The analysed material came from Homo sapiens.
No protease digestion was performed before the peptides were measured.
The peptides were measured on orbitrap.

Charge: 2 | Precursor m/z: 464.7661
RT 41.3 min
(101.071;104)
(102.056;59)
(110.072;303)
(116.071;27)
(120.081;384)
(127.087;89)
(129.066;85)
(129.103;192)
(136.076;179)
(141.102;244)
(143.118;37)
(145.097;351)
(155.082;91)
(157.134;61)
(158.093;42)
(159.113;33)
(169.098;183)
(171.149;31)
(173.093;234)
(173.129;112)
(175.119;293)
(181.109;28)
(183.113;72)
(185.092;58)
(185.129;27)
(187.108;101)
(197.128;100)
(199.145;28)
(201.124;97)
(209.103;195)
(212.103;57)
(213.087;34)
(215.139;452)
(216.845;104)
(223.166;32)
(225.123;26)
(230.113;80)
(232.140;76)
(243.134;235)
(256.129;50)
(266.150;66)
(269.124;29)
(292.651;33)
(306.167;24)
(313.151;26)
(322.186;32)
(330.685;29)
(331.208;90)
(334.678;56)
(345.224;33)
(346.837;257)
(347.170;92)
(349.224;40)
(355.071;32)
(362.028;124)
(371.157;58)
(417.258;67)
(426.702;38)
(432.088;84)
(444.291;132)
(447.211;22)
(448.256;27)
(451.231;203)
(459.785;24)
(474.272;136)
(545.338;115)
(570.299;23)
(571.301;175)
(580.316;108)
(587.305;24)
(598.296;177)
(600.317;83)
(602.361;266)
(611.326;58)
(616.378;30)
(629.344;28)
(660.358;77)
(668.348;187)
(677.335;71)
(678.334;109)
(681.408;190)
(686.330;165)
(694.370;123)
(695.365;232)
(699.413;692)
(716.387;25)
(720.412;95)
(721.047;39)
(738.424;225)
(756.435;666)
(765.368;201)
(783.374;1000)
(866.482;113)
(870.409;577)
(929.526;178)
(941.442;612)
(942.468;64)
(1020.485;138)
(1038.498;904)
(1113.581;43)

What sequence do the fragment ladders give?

The precursor appears at m/z 464.7661 with charge 2+; its neutral mass is 927.518 Da.

Reading the y ions from the C-terminus, with water plus a proton (19.018) as the start:
y1 175.119: +156.101 = R
y2 232.140: +57.021 = G
y3 331.208: +99.068 = V
y4 444.291: +113.083 = L/I
y5 545.338: +101.047 = T
y6 602.361: +57.023 = G
y7 699.413: +97.052 = P
y8 756.435: +57.022 = G
Whole peptide (MH+) minus the last y ion: 172.09 = maybe A + T; order not shown

From a start of one proton (1.007), the b ions read from the N-terminal end:
b2 173.093: +172.086 = maybe A + T; order not shown
b3 230.113: +57.020 = G

Partial sequence: <172.086>GPGTLVGR. Mass does not tell L from I, so L stands for either.

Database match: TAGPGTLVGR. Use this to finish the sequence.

172.086 = TA (calculated 172.085)
The whole peptide comes to 927.514 Da, against 927.518 measured.

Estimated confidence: 0.99
Annotation: a2 (145.097), b2-18 (155.082), y1-17 (158.093), b2 (173.093), y1 (175.119), b3-18 (212.103), b3 (230.113), y2 (232.140), PGT internal (256.129), GPGT internal (313.151), y3 (331.208), y4 (444.291), y5 (545.338), y6 (602.361), y7-18 (681.408), y7 (699.413), y8-18 (738.424), y8 (756.435)